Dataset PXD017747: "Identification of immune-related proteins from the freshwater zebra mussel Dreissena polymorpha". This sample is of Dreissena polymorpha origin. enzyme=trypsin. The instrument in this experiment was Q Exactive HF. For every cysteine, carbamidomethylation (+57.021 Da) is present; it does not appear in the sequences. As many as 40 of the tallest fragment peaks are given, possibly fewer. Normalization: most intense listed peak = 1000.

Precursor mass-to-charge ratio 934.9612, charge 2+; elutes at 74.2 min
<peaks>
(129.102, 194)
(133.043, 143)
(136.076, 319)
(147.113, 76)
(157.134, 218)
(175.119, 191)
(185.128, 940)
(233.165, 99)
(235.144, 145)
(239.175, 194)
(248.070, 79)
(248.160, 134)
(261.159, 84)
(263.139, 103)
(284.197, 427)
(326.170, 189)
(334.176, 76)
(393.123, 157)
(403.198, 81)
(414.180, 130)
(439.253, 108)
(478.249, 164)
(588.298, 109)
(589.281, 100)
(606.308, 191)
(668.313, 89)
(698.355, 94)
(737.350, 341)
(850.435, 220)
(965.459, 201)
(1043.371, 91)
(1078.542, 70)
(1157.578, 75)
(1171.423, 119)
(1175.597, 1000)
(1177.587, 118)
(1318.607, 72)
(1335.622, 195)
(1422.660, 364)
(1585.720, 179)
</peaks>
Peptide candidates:
  IAVYSCPLDIMQTETK, 0.99
Calculated monoisotopic mass: 1867.9060 Da
Explained intensity: 84%
Bond coverage: 13 of 15
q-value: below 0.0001
Precursor neutral mass: 1867.908 Da
Residues whose order the peaks leave open: I1-A2, T13-E14
Annotation: 1175.597 = y10+, 185.128 = b2+, 284.197 = b3+, 1422.660 = y12+, 737.350 = y6+, 136.076 = imm. Y, 850.435 = y7+, 157.134 = a2+, 965.459 = y8+, 1335.622 = y11+, 129.102 = y1-H2O+, 606.308 = y5+, 326.170 = internal PLD, 1585.720 = y13+, 478.249 = y4+, 235.144 = internal VY-CO, 133.043 = imm. C(cam), 248.160 = y2+, 588.298 = y10++, 439.253 = internal PLDI, 263.139 = internal VY, 589.281 = y5-NH3+, 698.355 = internal PLDIMQ, 668.313 = y11++, 248.070 = internal SC, 334.176 = internal AVY, 147.113 = y1+, 1157.578 = y10-H2O+, 1318.607 = y11-NH3+, 1078.542 = y9+